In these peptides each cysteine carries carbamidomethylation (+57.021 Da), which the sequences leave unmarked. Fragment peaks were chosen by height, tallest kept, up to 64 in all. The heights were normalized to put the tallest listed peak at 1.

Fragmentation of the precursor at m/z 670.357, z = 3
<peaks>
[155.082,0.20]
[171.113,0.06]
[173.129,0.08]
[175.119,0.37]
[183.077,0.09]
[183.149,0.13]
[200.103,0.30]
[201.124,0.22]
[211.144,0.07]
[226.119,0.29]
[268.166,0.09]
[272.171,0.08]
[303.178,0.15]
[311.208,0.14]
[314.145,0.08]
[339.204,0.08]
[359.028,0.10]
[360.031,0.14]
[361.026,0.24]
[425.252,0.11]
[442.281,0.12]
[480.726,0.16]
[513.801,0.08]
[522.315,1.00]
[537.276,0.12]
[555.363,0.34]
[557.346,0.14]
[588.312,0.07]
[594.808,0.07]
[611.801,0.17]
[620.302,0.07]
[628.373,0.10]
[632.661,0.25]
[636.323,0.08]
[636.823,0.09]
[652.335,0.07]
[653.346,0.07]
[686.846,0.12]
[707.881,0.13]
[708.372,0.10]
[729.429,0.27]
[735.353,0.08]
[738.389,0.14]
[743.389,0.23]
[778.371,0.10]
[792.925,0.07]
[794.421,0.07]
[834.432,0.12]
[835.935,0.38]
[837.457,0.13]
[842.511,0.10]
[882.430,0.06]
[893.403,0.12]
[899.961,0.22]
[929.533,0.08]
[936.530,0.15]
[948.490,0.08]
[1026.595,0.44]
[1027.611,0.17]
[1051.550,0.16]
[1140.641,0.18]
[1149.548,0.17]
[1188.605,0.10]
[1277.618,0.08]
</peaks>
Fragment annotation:
y1 175.12
a2 183.15
b2 211.14
internal PGA 226.12
b3 268.17
a4 311.21
b4 339.20
y4 522.32
b11²⁺ 537.28
y10²⁺ 594.81
y18³⁺ 632.66
y6 738.39
y15²⁺ 835.94
y7 837.46
y17²⁺ 899.96
y8 936.53
y18²⁺ 948.49
y9 1051.55
y10 1188.61
Proposed sequence: LPGAPVNTAHDVVTDPHLR
Match probability: 99%
Matched intensity: 39%; Cleavages seen: 11 of 18; Taxon: Frankia alni; Observed mass: 2008.049 Da; Residues the ladder does not order: P5-A9, T14-D15, P16-L18

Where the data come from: Source species: Frankia alni ACN14a. Sample conditions: strain: ACN14a. Enzyme: trypsin. Measurements were performed with Q Exactive as the instrument.